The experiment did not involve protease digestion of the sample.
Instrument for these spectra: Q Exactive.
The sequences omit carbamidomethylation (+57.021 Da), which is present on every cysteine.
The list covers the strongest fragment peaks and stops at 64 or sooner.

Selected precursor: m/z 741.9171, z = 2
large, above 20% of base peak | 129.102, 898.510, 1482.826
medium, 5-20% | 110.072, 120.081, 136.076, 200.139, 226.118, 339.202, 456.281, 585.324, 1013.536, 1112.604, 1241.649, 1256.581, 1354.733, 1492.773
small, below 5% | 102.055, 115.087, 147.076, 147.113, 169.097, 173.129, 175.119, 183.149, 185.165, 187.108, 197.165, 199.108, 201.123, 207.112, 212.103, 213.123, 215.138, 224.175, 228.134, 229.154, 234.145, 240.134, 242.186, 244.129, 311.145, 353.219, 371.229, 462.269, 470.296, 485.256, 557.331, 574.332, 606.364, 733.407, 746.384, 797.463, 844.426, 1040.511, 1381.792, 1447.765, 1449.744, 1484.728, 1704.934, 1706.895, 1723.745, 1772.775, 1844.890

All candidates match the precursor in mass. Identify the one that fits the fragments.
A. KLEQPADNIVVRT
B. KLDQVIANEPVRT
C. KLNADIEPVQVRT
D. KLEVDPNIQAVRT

KLEVDPNIQAVRT, choice D.

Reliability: 0.99
Assignments: 574.332 is y5, 898.510 is y8, 1013.536 is y9, 1112.604 is y10, 1241.649 is y11, 1354.733 is y12, 242.186 is b2, 371.229 is b3, 470.296 is b4, 585.324 is b5, 102.055 is y1-H2O, 224.175 is b2-H2O, 353.219 is b3-H2O, 557.331 is a5, 733.407 is precursor-NH3++, 1482.826 is precursor